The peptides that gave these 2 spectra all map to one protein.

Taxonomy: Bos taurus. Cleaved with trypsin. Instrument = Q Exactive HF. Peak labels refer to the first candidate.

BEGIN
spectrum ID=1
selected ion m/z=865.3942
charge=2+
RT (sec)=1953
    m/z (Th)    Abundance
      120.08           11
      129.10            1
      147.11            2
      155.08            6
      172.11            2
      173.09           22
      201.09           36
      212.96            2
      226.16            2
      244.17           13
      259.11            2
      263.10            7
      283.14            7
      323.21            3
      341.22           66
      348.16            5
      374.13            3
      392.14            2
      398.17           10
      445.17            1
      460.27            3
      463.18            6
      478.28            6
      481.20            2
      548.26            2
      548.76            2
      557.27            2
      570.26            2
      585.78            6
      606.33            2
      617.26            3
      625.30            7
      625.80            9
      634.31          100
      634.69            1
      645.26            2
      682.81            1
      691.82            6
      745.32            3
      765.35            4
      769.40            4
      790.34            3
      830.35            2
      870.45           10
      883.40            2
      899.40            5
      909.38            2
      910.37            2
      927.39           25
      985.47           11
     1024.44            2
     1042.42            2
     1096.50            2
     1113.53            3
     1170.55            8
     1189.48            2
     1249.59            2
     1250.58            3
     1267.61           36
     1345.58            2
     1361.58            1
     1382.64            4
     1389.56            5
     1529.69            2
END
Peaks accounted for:
imm F: 120.08
y1-H2O: 129.10
y1: 147.11
internal-PG: 155.08
a2: 173.09
b2: 201.09
y2-H2O: 226.16
y2: 244.17
internal-FD: 263.10
internal-PGQ: 283.14
y3-H2O: 323.21
y3: 341.22
b3: 348.16
internal-EFD-H2O: 374.13
internal-EFD: 392.14
internal-DPGQ: 398.17
b4-H2O: 445.17
y4-H2O: 460.27
b4: 463.18
y4: 478.28
y9-H2O^2+: 548.26
y9-NH3^2+: 548.76
y9^2+: 557.27
y10^2+: 585.78
y5: 606.33
b6: 617.26
y11-H2O^2+: 625.30
y11-NH3^2+: 625.80
y11^2+: 634.31
y12-H2O^2+: 682.81
y12^2+: 691.82
b7: 745.32
y13^2+: 765.35
y6: 769.40
y7: 870.45
y8: 985.47
y9-NH3: 1096.50
y9: 1113.53
y10: 1170.55
y11-H2O: 1249.59
y11-NH3: 1250.58
y11: 1267.61
a12: 1361.58
y12: 1382.64
b12: 1389.56
y13: 1529.69
Possible sequences: {"AEFDPGQDTYQHPPK": 0.99}

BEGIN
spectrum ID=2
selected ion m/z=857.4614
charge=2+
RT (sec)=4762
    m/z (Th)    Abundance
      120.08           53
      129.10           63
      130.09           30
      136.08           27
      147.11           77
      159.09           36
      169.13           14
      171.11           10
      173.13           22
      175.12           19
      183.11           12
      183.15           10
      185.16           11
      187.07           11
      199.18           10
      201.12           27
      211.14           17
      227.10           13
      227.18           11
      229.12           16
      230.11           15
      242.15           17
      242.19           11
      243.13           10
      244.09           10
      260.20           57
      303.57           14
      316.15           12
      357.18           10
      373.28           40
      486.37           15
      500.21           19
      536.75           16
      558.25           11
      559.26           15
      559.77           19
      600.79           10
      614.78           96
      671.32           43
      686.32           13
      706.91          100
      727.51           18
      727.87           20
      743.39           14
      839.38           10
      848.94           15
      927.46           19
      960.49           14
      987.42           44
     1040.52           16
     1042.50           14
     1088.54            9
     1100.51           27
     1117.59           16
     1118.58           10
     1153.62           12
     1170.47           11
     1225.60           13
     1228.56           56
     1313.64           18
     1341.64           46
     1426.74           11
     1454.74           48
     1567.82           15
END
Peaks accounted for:
y1-H2O: 129.10
y1-NH3: 130.09
y1: 147.11
imm W: 159.09
internal-IL-CO: 199.18
internal-DL-CO: 201.12
internal-IL: 227.18
internal-DL: 229.12
internal-LQ: 242.15
y2-H2O: 242.19
internal-LE: 243.13
y2: 260.20
internal-DLQ: 357.18
y3: 373.28
y4: 486.37
b10^2+: 614.78
b11^2+: 671.32
y12^2+: 706.91
y6: 727.51
b12^2+: 727.87
prec-NH3^2+: 848.94
b8: 987.42
b9: 1100.51
b10: 1228.56
b11: 1341.64
a12: 1426.74
b12: 1454.74
b13: 1567.82
Possible sequences: {"WDGRDLEDLQILIK": 0.99}

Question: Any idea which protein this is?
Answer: Aconitate hydratase, mitochondrial (ACO2, P20004).

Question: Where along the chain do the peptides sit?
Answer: AEFDPGQDTYQHPPK (535-549), WDGRDLEDLQILIK (574-587).

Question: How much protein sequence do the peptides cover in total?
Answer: The covered part amounts to 29 of 780 residues (4%).